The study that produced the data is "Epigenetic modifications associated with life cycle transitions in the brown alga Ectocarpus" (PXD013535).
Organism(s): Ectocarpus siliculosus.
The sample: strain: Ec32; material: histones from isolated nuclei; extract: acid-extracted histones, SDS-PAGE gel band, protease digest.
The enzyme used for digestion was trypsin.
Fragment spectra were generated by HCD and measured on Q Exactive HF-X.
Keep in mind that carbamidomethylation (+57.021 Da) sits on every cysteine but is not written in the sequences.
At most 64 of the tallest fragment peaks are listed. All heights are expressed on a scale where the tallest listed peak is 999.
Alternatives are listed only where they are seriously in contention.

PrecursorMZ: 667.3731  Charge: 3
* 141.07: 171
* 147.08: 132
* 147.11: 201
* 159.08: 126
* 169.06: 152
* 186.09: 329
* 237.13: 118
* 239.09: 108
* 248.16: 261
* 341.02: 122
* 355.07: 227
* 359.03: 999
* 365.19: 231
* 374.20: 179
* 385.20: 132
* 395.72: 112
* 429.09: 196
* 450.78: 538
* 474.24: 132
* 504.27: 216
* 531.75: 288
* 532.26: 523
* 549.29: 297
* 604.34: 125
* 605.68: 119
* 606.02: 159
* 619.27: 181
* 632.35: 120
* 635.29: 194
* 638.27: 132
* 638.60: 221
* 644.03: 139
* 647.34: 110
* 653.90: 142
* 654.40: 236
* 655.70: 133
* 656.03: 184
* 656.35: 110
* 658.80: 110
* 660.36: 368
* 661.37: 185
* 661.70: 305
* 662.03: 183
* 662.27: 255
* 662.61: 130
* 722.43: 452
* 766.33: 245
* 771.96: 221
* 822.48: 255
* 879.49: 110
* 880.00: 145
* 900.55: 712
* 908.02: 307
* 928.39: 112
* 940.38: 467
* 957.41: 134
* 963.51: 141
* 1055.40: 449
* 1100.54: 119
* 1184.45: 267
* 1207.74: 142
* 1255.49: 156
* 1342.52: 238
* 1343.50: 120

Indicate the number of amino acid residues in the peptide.
The peptide has 19 residues.

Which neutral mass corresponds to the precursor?
1999.097 Da, from (m/z − 1.00728) × 3.

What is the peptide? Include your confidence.
1) ANGNTVHVGIHPSKVQITK | almost certain

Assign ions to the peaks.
{"147.11": "y1", "248.16": "y2", "900.55": "y8", "450.78": "y8²⁺", "653.90": "y12²⁺", "722.43": "y13²⁺", "771.96": "y14²⁺", "822.48": "y15²⁺", "908.02": "y17²⁺", "605.68": "y17³⁺", "186.09": "b2", "963.51": "b10", "169.06": "b2-NH3", "661.37": "p-H2O³⁺", "661.70": "p-NH3³⁺", "606.02": "y17³⁺ iso1"}